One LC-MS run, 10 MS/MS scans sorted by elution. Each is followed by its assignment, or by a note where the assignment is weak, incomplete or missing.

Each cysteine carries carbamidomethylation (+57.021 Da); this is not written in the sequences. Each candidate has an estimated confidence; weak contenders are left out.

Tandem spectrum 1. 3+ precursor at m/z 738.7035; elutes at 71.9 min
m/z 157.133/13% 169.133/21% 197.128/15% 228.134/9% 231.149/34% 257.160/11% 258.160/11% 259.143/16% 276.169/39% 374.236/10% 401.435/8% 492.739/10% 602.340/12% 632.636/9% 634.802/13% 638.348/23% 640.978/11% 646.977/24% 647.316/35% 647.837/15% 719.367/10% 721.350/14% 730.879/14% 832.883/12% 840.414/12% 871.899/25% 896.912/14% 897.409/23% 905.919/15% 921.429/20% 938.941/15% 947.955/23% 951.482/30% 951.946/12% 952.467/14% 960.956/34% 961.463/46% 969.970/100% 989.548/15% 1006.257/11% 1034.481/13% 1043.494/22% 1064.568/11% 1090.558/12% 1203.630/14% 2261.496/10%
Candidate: KFPVLNTSIDDKTDEVVQK + a calcium ion in place of two protons (+37.947 Da) (site open) - possible
Fragment matches:
m/z 157.133/13%[unassigned] 169.133/21%[int(PV-CO)] 197.128/15%[int(PV)] 228.134/9%[b4-NH3²⁺] 231.149/34%[unassigned] 257.160/11%[y2-H2O] 258.160/11%[b2-H2O] 259.143/16%[b2-NH3] 276.169/39%[b2] 374.236/10%[y3] 401.435/8%[unassigned] 492.739/10%[y8²⁺] 602.340/12%[y5] 632.636/9%[unassigned] 634.802/13%[unassigned] 638.348/23%[unassigned] 640.978/11%[unassigned] 646.977/24%[y17³⁺] 647.316/35%[y17³⁺+i] 647.837/15%[unassigned] 719.367/10%[unassigned] 721.350/14%[unassigned] 730.879/14%[unassigned] 832.883/12%[unassigned] 840.414/12%[unassigned] 871.899/25%[y15²⁺] 896.912/14%[unassigned] 897.409/23%[unassigned] 905.919/15%[unassigned] 921.429/20%[y16²⁺] 938.941/15%[unassigned] 947.955/23%[unassigned] 951.482/30%[unassigned] 951.946/12%[unassigned] 952.467/14%[unassigned] 960.956/34%[y17-H2O²⁺] 961.463/46%[b17-H2O²⁺] 969.970/100%[y17²⁺] 989.548/15%[unassigned] 1006.257/11%[unassigned] 1034.481/13%[b18²⁺] 1043.494/22%[y18²⁺] 1064.568/11%[unassigned] 1090.558/12%[unassigned] 1203.630/14%[unassigned] 2261.496/10%[unassigned]

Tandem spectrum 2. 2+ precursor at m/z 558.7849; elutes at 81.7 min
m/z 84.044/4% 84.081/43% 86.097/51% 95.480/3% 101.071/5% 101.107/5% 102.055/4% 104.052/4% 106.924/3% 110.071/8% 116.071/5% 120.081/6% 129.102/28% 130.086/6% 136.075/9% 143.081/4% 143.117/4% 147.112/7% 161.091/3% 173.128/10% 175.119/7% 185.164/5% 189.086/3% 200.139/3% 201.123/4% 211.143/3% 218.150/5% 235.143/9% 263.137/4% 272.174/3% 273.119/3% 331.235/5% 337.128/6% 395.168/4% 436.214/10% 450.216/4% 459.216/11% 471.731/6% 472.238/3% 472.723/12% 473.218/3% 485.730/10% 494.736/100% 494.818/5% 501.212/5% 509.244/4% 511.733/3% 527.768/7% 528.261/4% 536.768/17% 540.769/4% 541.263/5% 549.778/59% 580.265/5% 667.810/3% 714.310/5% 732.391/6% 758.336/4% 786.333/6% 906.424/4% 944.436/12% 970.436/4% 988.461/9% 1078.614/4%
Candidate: VYTVGDIIAK with a calcium ion in place of two protons (+37.947 Da); the site is not settled - possible
Fragment matches:
m/z 84.044/4%[unassigned] 84.081/43%[imm(K-NH3)] 86.097/51%[imm(L/I)] 95.480/3%[unassigned] 101.071/5%[unassigned] 101.107/5%[imm(K)] 102.055/4%[unassigned] 104.052/4%[unassigned] 106.924/3%[unassigned] 110.071/8%[unassigned] 116.071/5%[unassigned] 120.081/6%[unassigned] 129.102/28%[y1-H2O] 130.086/6%[y1-NH3] 136.075/9%[imm(Y)] 143.081/4%[unassigned] 143.117/4%[unassigned] 147.112/7%[y1] 161.091/3%[unassigned] 173.128/10%[unassigned] 175.119/7%[unassigned] 185.164/5%[unassigned] 189.086/3%[unassigned] 200.139/3%[y2-H2O] 201.123/4%[y2-NH3] 211.143/3%[unassigned] 218.150/5%[y2] 235.143/9%[a2] 263.137/4%[b2] 272.174/3%[unassigned] 273.119/3%[unassigned] 331.235/5%[y3] 337.128/6%[unassigned] 395.168/4%[unassigned] 436.214/10%[unassigned] 450.216/4%[unassigned] 459.216/11%[unassigned] 471.731/6%[unassigned] 472.238/3%[unassigned] 472.723/12%[unassigned] 473.218/3%[unassigned] 485.730/10%[unassigned] 494.736/100%[unassigned] 494.818/5%[unassigned] 501.212/5%[unassigned] 509.244/4%[y9²⁺] 511.733/3%[unassigned] 527.768/7%[unassigned] 528.261/4%[unassigned] 536.768/17%[unassigned] 540.769/4%[unassigned] 541.263/5%[unassigned] 549.778/59%[precursor-H2O²⁺] 580.265/5%[y5-NH3] 667.810/3%[unassigned] 714.310/5%[unassigned] 732.391/6%[unassigned] 758.336/4%[a7] 786.333/6%[b7] 906.424/4%[unassigned] 944.436/12%[unassigned] 970.436/4%[b9] 988.461/9%[unassigned] 1078.614/4%[unassigned]

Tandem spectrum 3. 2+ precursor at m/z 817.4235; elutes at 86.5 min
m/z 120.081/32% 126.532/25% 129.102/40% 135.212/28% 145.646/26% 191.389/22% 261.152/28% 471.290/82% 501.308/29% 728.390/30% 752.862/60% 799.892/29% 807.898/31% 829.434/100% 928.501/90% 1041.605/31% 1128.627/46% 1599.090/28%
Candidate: STGPYSLVTQ[Deamidated]QPLGGK - possible; else STGPYSLVTQQ[Deamidated]PLGGK - possible
Positional isomers that this scan does not fully resolve.
Fragment matches (top candidate):
m/z 120.081/32%[unassigned] 126.532/25%[unassigned] 129.102/40%[y1-H2O] 135.212/28%[unassigned] 145.646/26%[unassigned] 191.389/22%[unassigned] 261.152/28%[y3] 471.290/82%[y5] 501.308/29%[unassigned] 728.390/30%[y7] 752.862/60%[unassigned] 799.892/29%[unassigned] 807.898/31%[unassigned] 829.434/100%[y8] 928.501/90%[y9] 1041.605/31%[y10] 1128.627/46%[y11] 1599.090/28%[unassigned]

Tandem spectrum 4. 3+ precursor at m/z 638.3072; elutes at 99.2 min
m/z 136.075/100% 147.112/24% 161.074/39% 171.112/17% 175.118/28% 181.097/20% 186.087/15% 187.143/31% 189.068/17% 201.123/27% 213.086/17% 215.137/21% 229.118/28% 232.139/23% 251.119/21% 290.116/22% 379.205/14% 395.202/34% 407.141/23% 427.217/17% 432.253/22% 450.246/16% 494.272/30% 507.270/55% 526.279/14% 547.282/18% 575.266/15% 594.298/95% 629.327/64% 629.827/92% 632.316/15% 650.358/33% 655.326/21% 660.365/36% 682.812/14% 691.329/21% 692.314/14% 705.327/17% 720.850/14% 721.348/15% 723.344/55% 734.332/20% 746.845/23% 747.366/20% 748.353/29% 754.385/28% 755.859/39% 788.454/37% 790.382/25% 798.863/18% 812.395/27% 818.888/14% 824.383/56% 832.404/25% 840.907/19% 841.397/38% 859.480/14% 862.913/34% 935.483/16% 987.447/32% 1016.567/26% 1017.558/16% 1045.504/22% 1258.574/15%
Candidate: GNPTVEVEVYTESGAFGR via the M+1 peak - probable
Cleavages seen: 9 of 17
Fragment matches:
m/z 136.075/100%[imm(Y)] 147.112/24%[unassigned] 161.074/39%[unassigned] 171.112/17%[unassigned] 175.118/28%[y1] 181.097/20%[unassigned] 186.087/15%[unassigned] 187.143/31%[unassigned] 189.068/17%[unassigned] 201.123/27%[unassigned] 213.086/17%[unassigned] 215.137/21%[unassigned] 229.118/28%[unassigned] 232.139/23%[y2] 251.119/21%[unassigned] 290.116/22%[unassigned] 379.205/14%[y3] 395.202/34%[unassigned] 407.141/23%[unassigned] 427.217/17%[int(PTVE)] 432.253/22%[unassigned] 450.246/16%[y4] 494.272/30%[unassigned] 507.270/55%[y5] 526.279/14%[unassigned] 547.282/18%[unassigned] 575.266/15%[unassigned] 594.298/95%[y6] 629.327/64%[unassigned] 629.827/92%[unassigned] 632.316/15%[unassigned] 650.358/33%[unassigned] 655.326/21%[int(PTVEVE)] 660.365/36%[unassigned] 682.812/14%[unassigned] 691.329/21%[unassigned] 692.314/14%[unassigned] 705.327/17%[y7-H2O] 720.850/14%[unassigned] 721.348/15%[unassigned] 723.344/55%[y7] 734.332/20%[unassigned] 746.845/23%[unassigned] 747.366/20%[unassigned] 748.353/29%[unassigned] 754.385/28%[unassigned] 755.859/39%[unassigned] 788.454/37%[unassigned] 790.382/25%[unassigned] 798.863/18%[unassigned] 812.395/27%[unassigned] 818.888/14%[unassigned] 824.383/56%[y8] 832.404/25%[unassigned] 840.907/19%[unassigned] 841.397/38%[unassigned] 859.480/14%[unassigned] 862.913/34%[unassigned] 935.483/16%[unassigned] 987.447/32%[y9] 1016.567/26%[unassigned] 1017.558/16%[unassigned] 1045.504/22%[unassigned] 1258.574/15%[unassigned]

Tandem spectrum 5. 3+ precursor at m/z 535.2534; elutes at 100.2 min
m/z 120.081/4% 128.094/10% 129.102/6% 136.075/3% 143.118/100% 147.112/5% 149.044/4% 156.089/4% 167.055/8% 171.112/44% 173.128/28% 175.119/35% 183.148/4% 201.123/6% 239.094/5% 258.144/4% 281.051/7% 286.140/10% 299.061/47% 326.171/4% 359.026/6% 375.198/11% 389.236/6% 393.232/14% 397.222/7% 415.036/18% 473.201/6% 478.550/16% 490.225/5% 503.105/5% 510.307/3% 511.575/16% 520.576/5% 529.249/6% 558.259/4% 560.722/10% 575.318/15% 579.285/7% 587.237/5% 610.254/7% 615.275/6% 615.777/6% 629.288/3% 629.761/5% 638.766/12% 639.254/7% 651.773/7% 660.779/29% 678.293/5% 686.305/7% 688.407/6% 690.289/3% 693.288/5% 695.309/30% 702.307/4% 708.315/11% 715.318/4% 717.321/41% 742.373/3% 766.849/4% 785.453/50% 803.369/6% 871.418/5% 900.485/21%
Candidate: AVITVPAYFNDAER, carrying a calcium ion in place of two protons (+37.947 Da) at an undetermined site - probable
Fragment matches:
m/z 120.081/4%[imm(F)] 128.094/10%[unassigned] 129.102/6%[unassigned] 136.075/3%[imm(Y)] 143.118/100%[a2] 147.112/5%[unassigned] 149.044/4%[unassigned] 156.089/4%[unassigned] 167.055/8%[unassigned] 171.112/44%[b2] 173.128/28%[unassigned] 175.119/35%[y1] 183.148/4%[unassigned] 201.123/6%[unassigned] 239.094/5%[unassigned] 258.144/4%[unassigned] 281.051/7%[unassigned] 286.140/10%[unassigned] 299.061/47%[unassigned] 326.171/4%[unassigned] 359.026/6%[unassigned] 375.198/11%[y3] 389.236/6%[unassigned] 393.232/14%[unassigned] 397.222/7%[unassigned] 415.036/18%[unassigned] 473.201/6%[unassigned] 478.550/16%[y12³⁺] 490.225/5%[unassigned] 503.105/5%[unassigned] 510.307/3%[unassigned] 511.575/16%[y13³⁺] 520.576/5%[unassigned] 529.249/6%[precursor-H2O³⁺] 558.259/4%[unassigned] 560.722/10%[y9²⁺] 575.318/15%[unassigned] 579.285/7%[unassigned] 587.237/5%[unassigned] 610.254/7%[y10²⁺] 615.275/6%[unassigned] 615.777/6%[unassigned] 629.288/3%[unassigned] 629.761/5%[unassigned] 638.766/12%[unassigned] 639.254/7%[unassigned] 651.773/7%[y11-H2O²⁺] 660.779/29%[y11²⁺] 678.293/5%[unassigned] 686.305/7%[unassigned] 688.407/6%[unassigned] 690.289/3%[unassigned] 693.288/5%[unassigned] 695.309/30%[unassigned] 702.307/4%[unassigned] 708.315/11%[y12-H2O²⁺] 715.318/4%[unassigned] 717.321/41%[y12²⁺] 742.373/3%[unassigned] 766.849/4%[y13²⁺] 785.453/50%[unassigned] 803.369/6%[unassigned] 871.418/5%[unassigned] 900.485/21%[unassigned]

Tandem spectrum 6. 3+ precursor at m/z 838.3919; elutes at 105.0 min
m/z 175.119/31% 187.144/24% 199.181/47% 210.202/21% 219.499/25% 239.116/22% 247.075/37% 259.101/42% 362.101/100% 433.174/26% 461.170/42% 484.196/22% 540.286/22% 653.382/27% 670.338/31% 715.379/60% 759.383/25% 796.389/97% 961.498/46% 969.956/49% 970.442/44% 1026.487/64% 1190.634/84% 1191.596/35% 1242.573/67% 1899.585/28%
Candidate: MDDVIYEEFKGTGNMELHLDR via the M+1 peak - probable
Cleavages seen: 9 of 20
Fragment matches:
m/z 175.119/31%[y1] 187.144/24%[unassigned] 199.181/47%[unassigned] 210.202/21%[unassigned] 219.499/25%[unassigned] 239.116/22%[unassigned] 247.075/37%[b2] 259.101/42%[unassigned] 362.101/100%[b3] 433.174/26%[a4] 461.170/42%[b4] 484.196/22%[unassigned] 540.286/22%[y4] 653.382/27%[y5] 670.338/31%[unassigned] 715.379/60%[unassigned] 759.383/25%[y13²⁺] 796.389/97%[unassigned] 961.498/46%[unassigned] 969.956/49%[y16²⁺] 970.442/44%[unassigned] 1026.487/64%[y17²⁺] 1190.634/84%[unassigned] 1191.596/35%[unassigned] 1242.573/67%[y11] 1899.585/28%[unassigned]

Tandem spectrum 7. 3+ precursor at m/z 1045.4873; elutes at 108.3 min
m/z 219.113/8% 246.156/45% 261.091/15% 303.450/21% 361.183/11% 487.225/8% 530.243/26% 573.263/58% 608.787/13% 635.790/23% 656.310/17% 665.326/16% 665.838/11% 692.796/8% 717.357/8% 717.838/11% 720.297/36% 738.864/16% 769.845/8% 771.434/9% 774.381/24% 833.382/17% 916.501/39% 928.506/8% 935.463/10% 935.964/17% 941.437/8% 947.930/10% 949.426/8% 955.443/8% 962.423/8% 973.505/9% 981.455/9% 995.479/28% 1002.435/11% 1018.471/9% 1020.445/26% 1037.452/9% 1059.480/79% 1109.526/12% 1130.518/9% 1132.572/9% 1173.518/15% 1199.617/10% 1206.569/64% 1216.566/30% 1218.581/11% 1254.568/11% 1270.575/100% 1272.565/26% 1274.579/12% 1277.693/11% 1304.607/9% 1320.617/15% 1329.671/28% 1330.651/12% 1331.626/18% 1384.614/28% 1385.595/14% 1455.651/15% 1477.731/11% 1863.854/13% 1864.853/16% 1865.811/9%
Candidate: EMVQSMAKDPVIFAMANPNPEIM[Oxidation]PDDAR via the M+1 peak - confident
Cleavages seen: 17 of 27
Fragment matches:
m/z 219.113/8%[int(FA)] 246.156/45%[y2] 261.091/15%[b2] 303.450/21%[unassigned] 361.183/11%[y3] 487.225/8%[unassigned] 530.243/26%[y9²⁺] 573.263/58%[y5] 608.787/13%[b11²⁺] 635.790/23%[y11²⁺] 656.310/17%[unassigned] 665.326/16%[b12²⁺] 665.838/11%[unassigned] 692.796/8%[unassigned] 717.357/8%[unassigned] 717.838/11%[unassigned] 720.297/36%[y6] 738.864/16%[b13²⁺] 769.845/8%[unassigned] 771.434/9%[unassigned] 774.381/24%[b14²⁺] 833.382/17%[y7] 916.501/39%[unassigned] 928.506/8%[unassigned] 935.463/10%[unassigned] 935.964/17%[unassigned] 941.437/8%[unassigned] 947.930/10%[unassigned] 949.426/8%[unassigned] 955.443/8%[unassigned] 962.423/8%[y8] 973.505/9%[unassigned] 981.455/9%[unassigned] 995.479/28%[y9-CH4SO] 1002.435/11%[b9-H2O] 1018.471/9%[unassigned] 1020.445/26%[b9] 1037.452/9%[unassigned] 1059.480/79%[y9] 1109.526/12%[y10-CH4SO] 1130.518/9%[unassigned] 1132.572/9%[unassigned] 1173.518/15%[y10] 1199.617/10%[unassigned] 1206.569/64%[y11-CH4SO] 1216.566/30%[b11] 1218.581/11%[unassigned] 1254.568/11%[unassigned] 1270.575/100%[y11] 1272.565/26%[unassigned] 1274.579/12%[unassigned] 1277.693/11%[unassigned] 1304.607/9%[unassigned] 1320.617/15%[b24-H2O²⁺] 1329.671/28%[unassigned] 1330.651/12%[unassigned] 1331.626/18%[unassigned] 1384.614/28%[y12] 1385.595/14%[unassigned] 1455.651/15%[y13] 1477.731/11%[unassigned] 1863.854/13%[unassigned] 1864.853/16%[unassigned] 1865.811/9%[unassigned]

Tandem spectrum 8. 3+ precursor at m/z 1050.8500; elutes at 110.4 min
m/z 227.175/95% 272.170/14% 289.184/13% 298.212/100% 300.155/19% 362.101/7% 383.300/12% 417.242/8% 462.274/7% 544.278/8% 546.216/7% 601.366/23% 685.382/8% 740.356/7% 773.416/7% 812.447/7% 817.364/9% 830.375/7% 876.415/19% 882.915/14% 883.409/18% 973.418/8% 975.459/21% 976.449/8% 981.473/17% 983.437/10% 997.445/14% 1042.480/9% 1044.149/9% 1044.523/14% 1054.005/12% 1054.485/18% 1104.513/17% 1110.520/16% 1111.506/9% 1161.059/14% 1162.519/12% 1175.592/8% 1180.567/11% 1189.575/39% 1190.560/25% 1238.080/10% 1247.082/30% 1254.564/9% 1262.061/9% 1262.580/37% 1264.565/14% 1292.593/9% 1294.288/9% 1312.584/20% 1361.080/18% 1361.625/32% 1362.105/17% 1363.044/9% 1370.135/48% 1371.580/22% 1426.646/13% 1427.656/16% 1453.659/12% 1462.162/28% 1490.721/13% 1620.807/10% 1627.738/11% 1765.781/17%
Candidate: LIAIDMDGTLLNDHHEVSAEVCDALQAAK via the M+1 peak - confident
Cleavages seen: 18 of 28
Fragment matches:
m/z 227.175/95%[b2] 272.170/14%[unassigned] 289.184/13%[y3] 298.212/100%[b3] 300.155/19%[int(AID)] 362.101/7%[int(DMD)] 383.300/12%[unassigned] 417.242/8%[y4] 462.274/7%[unassigned] 544.278/8%[unassigned] 546.216/7%[unassigned] 601.366/23%[y6] 685.382/8%[unassigned] 740.356/7%[unassigned] 773.416/7%[unassigned] 812.447/7%[unassigned] 817.364/9%[unassigned] 830.375/7%[unassigned] 876.415/19%[y8] 882.915/14%[y16²⁺] 883.409/18%[unassigned] 973.418/8%[unassigned] 975.459/21%[unassigned] 976.449/8%[unassigned] 981.473/17%[unassigned] 983.437/10%[unassigned] 997.445/14%[y18²⁺] 1042.480/9%[unassigned] 1044.149/9%[unassigned] 1044.523/14%[precursor-H2O³⁺] 1054.005/12%[y19²⁺] 1054.485/18%[unassigned] 1104.513/17%[unassigned] 1110.520/16%[y20²⁺] 1111.506/9%[unassigned] 1161.059/14%[y21²⁺] 1162.519/12%[unassigned] 1175.592/8%[y11] 1180.567/11%[y22-H2O²⁺] 1189.575/39%[y22²⁺] 1190.560/25%[unassigned] 1238.080/10%[y23-H2O²⁺] 1247.082/30%[y23²⁺] 1254.564/9%[unassigned] 1262.061/9%[unassigned] 1262.580/37%[y12] 1264.565/14%[unassigned] 1292.593/9%[unassigned] 1294.288/9%[unassigned] 1312.584/20%[y24²⁺] 1361.080/18%[unassigned] 1361.625/32%[y25-NH3²⁺] 1362.105/17%[unassigned] 1363.044/9%[unassigned] 1370.135/48%[y25²⁺] 1371.580/22%[unassigned] 1426.646/13%[y26²⁺] 1427.656/16%[unassigned] 1453.659/12%[y27-NH3²⁺] 1462.162/28%[y27²⁺] 1490.721/13%[y14] 1620.807/10%[unassigned] 1627.738/11%[unassigned] 1765.781/17%[unassigned]

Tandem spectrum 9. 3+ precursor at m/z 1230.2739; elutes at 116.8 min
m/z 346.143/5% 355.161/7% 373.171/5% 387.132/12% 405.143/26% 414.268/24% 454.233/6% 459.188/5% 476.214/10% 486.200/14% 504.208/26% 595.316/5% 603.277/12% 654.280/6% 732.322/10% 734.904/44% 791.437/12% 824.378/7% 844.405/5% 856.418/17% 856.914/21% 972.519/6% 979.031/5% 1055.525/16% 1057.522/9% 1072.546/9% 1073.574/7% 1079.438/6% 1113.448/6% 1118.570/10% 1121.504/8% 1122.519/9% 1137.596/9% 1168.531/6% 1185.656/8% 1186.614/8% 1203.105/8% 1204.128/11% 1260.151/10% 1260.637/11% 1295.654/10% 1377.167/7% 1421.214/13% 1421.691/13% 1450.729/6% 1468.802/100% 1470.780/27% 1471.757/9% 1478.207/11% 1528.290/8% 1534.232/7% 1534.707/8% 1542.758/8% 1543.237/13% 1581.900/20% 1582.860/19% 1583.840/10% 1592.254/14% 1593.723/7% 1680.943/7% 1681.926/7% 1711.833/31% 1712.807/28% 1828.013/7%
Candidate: SAMDVVEDSYANGIYDEFVIPSVITKENGEPVAK via the M+2 peak - likely; else SAMDVVEDSYAN[Deamidated]GIYDEFVIPSVITKENGEPVAK via the M+1 peak - unlikely
Deamidation and a 13C precursor both add about 1 Da.
Fragment matches (top candidate):
m/z 346.143/5%[int(MDV)] 355.161/7%[unassigned] 373.171/5%[unassigned] 387.132/12%[b4-H2O] 405.143/26%[b4] 414.268/24%[y4] 454.233/6%[unassigned] 459.188/5%[unassigned] 476.214/10%[a5] 486.200/14%[b5-H2O] 504.208/26%[b5] 595.316/5%[unassigned] 603.277/12%[b6] 654.280/6%[unassigned] 732.322/10%[b7] 734.904/44%[y14²⁺] 791.437/12%[y15²⁺] 824.378/7%[unassigned] 844.405/5%[unassigned] 856.418/17%[unassigned] 856.914/21%[unassigned] 972.519/6%[unassigned] 979.031/5%[y18²⁺] 1055.525/16%[y10-NH3] 1057.522/9%[unassigned] 1072.546/9%[y10] 1073.574/7%[unassigned] 1079.438/6%[b10-H2O] 1113.448/6%[unassigned] 1118.570/10%[unassigned] 1121.504/8%[unassigned] 1122.519/9%[unassigned] 1137.596/9%[unassigned] 1168.531/6%[unassigned] 1185.656/8%[y11] 1186.614/8%[unassigned] 1203.105/8%[unassigned] 1204.128/11%[unassigned] 1260.151/10%[y23²⁺] 1260.637/11%[unassigned] 1295.654/10%[y24²⁺] 1377.167/7%[unassigned] 1421.214/13%[unassigned] 1421.691/13%[unassigned] 1450.729/6%[unassigned] 1468.802/100%[y14] 1470.780/27%[unassigned] 1471.757/9%[unassigned] 1478.207/11%[y27²⁺] 1528.290/8%[unassigned] 1534.232/7%[y28-NH3²⁺] 1534.707/8%[unassigned] 1542.758/8%[y28²⁺] 1543.237/13%[unassigned] 1581.900/20%[y15] 1582.860/19%[unassigned] 1583.840/10%[unassigned] 1592.254/14%[unassigned] 1593.723/7%[unassigned] 1680.943/7%[y16] 1681.926/7%[unassigned] 1711.833/31%[unassigned] 1712.807/28%[unassigned] 1828.013/7%[y17]

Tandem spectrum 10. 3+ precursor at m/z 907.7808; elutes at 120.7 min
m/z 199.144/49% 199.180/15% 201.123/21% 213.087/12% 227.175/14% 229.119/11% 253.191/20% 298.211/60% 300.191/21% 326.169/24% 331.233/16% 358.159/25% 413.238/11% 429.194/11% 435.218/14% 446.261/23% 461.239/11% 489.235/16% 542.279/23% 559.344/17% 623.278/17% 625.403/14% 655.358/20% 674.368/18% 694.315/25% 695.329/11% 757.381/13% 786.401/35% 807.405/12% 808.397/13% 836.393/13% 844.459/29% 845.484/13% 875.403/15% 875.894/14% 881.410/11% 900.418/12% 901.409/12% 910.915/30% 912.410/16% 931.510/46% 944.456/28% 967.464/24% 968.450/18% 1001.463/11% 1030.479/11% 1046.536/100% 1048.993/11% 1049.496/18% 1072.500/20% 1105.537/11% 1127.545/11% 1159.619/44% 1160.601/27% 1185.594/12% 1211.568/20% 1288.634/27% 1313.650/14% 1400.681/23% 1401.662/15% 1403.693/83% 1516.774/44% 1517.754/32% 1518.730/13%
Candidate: unknown

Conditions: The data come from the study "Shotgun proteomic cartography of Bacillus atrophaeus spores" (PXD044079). The biological source of the sample is Bacillus atrophaeus ATCC 9372. Enzyme: trypsin. Data were collected on Q Exactive HF.